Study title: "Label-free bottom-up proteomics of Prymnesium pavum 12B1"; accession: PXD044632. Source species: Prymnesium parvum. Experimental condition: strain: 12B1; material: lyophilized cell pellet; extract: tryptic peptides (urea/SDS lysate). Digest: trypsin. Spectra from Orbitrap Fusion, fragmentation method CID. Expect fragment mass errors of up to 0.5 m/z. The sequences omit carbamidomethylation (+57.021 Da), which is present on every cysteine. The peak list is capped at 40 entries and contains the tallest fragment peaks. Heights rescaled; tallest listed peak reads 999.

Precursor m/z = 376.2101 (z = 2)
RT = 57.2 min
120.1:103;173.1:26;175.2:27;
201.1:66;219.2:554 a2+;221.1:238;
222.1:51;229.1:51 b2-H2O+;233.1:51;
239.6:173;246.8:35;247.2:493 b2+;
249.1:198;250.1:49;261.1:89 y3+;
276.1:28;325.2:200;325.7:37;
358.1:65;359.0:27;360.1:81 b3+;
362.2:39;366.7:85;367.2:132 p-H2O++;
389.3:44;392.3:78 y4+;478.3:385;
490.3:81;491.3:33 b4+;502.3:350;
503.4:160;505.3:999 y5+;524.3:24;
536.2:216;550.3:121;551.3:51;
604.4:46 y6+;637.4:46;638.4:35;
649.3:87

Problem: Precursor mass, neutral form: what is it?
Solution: (m/z − 1.00728) × 2 = 750.406 Da.

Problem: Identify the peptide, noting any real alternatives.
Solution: FVLMGGK
Posterior probability: 98%
Lower-ranked matches: none in contention

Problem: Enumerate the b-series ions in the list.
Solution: b2, b3 and b4.

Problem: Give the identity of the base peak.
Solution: The peak at m/z 505.3 belongs to y5+, i.e. the last 5 residues (LMGGK), charge 1+.

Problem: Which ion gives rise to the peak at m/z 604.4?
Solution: m/z 604.4 represents y6+, namely the last 6 residues (VLMGGK), charge 1+.

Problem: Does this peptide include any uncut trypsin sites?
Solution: The peptide contains none.